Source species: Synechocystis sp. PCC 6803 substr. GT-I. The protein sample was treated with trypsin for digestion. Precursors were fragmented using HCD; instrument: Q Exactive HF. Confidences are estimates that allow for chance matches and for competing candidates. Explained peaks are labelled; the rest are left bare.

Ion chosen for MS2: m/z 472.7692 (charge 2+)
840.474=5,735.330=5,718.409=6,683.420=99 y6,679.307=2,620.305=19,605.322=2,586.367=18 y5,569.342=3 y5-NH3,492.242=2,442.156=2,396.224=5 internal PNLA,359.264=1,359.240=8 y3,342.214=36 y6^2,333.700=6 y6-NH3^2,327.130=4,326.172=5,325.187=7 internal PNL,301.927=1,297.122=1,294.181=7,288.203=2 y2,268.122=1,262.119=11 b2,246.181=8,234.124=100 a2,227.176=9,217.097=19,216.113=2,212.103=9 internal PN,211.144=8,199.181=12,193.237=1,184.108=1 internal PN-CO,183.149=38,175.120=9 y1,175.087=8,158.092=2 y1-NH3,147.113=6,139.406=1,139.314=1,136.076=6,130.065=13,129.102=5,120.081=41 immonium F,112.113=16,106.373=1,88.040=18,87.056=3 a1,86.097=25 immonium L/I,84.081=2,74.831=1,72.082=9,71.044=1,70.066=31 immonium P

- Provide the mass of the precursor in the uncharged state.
  943.524 Da, where the mass equals 2 times (m/z − 1.00728).

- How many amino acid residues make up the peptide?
  8 residues long.

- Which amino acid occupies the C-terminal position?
  Arginine, written R.

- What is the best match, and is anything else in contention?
  NFPNLALR [99%]